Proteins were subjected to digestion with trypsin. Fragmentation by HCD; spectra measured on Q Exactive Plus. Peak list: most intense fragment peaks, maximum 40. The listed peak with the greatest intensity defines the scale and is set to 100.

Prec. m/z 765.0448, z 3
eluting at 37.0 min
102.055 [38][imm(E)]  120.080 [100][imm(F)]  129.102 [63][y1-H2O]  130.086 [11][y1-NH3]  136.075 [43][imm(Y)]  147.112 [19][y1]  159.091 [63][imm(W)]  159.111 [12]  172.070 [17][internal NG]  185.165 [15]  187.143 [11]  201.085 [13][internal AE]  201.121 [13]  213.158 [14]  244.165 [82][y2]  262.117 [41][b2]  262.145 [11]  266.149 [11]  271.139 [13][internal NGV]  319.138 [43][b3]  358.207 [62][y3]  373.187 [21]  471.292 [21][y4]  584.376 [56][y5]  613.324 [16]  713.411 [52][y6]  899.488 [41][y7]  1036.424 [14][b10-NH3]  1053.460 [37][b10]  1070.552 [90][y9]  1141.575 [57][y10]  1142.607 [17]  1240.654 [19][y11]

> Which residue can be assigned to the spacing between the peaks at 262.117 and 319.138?
The residue mass of glycine (G) is 57.021, which matches the gap of 57.021.

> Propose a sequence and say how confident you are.
FNGVYTGNAEVAGNWELLNPK
Estimated confidence: 99%

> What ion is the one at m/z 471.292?
m/z: 471.292 | Ion: y4 | Description: the last 4 residues (LNPK), charge 1+

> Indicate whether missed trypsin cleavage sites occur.
No site was missed.